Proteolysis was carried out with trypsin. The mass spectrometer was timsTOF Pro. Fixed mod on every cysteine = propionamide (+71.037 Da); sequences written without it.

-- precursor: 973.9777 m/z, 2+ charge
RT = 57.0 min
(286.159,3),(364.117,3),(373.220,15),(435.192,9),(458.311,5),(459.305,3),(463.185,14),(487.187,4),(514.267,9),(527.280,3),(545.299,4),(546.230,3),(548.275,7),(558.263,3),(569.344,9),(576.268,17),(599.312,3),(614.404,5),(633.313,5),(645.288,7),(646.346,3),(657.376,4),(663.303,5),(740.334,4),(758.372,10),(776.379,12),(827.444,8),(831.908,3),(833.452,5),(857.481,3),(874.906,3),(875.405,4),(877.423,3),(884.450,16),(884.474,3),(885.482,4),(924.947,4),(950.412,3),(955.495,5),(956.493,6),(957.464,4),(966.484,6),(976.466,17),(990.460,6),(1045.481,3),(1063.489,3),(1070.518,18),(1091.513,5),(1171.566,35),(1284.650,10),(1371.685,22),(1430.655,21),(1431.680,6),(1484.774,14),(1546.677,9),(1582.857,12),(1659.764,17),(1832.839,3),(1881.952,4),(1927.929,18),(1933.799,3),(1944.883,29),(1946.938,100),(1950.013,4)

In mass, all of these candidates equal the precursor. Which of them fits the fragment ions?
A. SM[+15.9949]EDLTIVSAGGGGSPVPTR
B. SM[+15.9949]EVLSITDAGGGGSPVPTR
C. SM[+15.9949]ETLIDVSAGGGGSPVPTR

B: SM[+15.9949]EVLSITDAGGGGSPVPTR. How many b and y ions does each candidate match? 7 for A, 17 for B and 7 for C.

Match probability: 99%
Peak labels:
364.117,b(3)
373.220,y(3)
435.192,a(4)
463.185,b(4)
548.275,a(5)
558.263,b(5)-H2O
569.344,y(5)
576.268,b(5)
645.288,b(6)-H2O
663.303,b(6)
758.372,b(7)-H2O
776.379,b(7)
827.444,y(9)
877.423,b(8)
884.450,y(10)
955.495,y(11)
956.493,y(11) iso1
1045.481,b(10)-H2O
1063.489,b(10)
1070.518,y(12)
1171.566,y(13)
1284.650,y(14)
1371.685,y(15)
1484.774,y(16)
1946.938,prec